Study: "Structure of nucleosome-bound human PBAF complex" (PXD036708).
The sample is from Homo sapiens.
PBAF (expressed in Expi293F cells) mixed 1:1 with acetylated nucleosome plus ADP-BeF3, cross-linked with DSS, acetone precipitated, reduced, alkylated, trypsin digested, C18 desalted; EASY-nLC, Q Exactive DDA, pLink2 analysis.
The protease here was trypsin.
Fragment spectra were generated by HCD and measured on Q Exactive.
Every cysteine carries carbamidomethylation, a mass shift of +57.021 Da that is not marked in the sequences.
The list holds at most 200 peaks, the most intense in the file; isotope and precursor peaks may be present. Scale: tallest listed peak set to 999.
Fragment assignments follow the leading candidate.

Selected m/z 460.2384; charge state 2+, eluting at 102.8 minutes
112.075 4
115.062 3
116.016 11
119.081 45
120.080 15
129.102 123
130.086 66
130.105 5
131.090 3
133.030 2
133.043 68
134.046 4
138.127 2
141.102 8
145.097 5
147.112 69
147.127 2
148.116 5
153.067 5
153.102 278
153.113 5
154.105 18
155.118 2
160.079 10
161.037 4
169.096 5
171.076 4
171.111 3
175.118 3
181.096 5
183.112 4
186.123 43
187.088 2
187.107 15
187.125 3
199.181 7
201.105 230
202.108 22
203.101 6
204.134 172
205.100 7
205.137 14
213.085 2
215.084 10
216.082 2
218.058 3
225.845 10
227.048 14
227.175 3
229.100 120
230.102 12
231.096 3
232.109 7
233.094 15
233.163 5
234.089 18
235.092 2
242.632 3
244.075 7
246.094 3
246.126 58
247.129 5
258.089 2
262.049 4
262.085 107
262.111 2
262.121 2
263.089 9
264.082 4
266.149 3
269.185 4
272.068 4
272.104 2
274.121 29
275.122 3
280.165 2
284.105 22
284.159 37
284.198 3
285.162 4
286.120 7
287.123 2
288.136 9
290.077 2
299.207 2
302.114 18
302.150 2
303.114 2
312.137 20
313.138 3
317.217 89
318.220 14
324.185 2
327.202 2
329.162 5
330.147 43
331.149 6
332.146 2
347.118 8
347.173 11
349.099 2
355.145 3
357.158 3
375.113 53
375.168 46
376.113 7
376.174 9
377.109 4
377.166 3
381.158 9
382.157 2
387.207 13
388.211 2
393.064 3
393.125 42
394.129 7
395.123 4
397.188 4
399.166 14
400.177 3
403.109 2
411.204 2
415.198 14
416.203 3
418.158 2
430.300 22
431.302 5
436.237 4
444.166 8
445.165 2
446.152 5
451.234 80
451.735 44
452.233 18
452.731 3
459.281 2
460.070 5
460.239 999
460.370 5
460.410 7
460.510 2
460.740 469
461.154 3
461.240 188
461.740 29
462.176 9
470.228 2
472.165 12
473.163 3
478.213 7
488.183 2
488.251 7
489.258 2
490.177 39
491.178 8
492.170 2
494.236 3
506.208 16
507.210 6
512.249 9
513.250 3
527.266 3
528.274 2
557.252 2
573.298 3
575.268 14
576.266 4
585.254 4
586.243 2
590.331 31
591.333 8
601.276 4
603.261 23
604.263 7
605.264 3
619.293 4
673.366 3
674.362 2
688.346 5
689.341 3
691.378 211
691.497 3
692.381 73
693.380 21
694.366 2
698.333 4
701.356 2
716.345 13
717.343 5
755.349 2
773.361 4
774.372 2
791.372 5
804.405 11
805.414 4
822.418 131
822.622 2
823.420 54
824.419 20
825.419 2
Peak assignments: 129.102 y1-H2O, 130.086 y1-NH3, 130.105 y1-H2O 13C, 131.090 y1-NH3 13C, 133.043 imm C(cam), 134.046 imm C(cam) 13C, 147.112 y1, 148.116 y1 13C, 171.111 LG internal, 186.123 y2-H2O, 187.107 y2-NH3, 187.125 y2-H2O 13C, 199.181 IL-CO internal, 201.105 a2, 202.108 a2 13C, 204.134 y2, 205.100 MT-CO internal, 205.137 y2 13C, 215.084 MT-H2O internal, 227.175 IL internal, 229.100 b2, 230.102 b2 13C, 233.094 MT internal, 234.089 TC-CO internal, 235.092 TC-CO internal 13C, 244.075 TC-H2O internal, 246.126 CI-CO internal, 247.129 CI-CO internal 13C, 262.085 TC internal, 263.089 TC internal 13C, 274.121 CI internal, 275.122 CI internal 13C, 284.198 ILG internal, 299.207 y3-H2O, 302.150 a3, 312.137 b3-H2O, 313.138 b3-H2O 13C, 317.217 y3, 318.220 y3 13C, 330.147 b3, 331.149 b3 13C, 357.158 TCI-H2O internal, 375.113 MTC-H2O internal, 375.168 TCI internal, 376.113 MTC-H2O internal 13C, 376.174 TCI internal 13C, 387.207 CIL internal, 388.211 CIL internal 13C, 393.125 MTC internal, 394.129 MTC internal 13C, 430.300 y4, 431.302 y4 13C, 451.234 precursor-H2O^2+, 451.735 precursor-H2O^2+ 13C, 452.233 precursor-H2O^2+ 13C2, 452.731 precursor-H2O^2+ 13C3, 460.239 precursor^2+, 472.165 b4-H2O, 488.251 TCIL internal, 489.258 TCIL internal 13C, 490.177 b4, 491.178 b4 13C, 506.208 MTCI internal, 507.210 MTCI internal 13C, 575.268 a5, 585.254 b5-H2O, 590.331 y5, 591.333 y5 13C, 603.261 b5, 604.263 b5 13C, 605.264 b5 13C2, 673.366 y6-H2O, 688.346 a6, 691.378 y6, 692.381 y6 13C, 693.380 y6 13C2, 698.333 b6-H2O, 716.345 b6, 717.343 b6 13C, 755.349 b7-H2O, 773.361 b7, 804.405 y7-H2O, 805.414 y7-H2O 13C, 822.418 y7, 823.420 y7 13C, 824.419 y7 13C2, 825.419 y7 13C3
Peptide call: PMTCILGK
Chance of being right: 99%
PTMs: only the fixed ones
Chemical formula: C39H70N10O11S2
Calculated mass: 918.4667 Da
Cleavages seen: 7 of 7
Observed mass: 918.462 Da
Peptide ends: one end was not made by the enzyme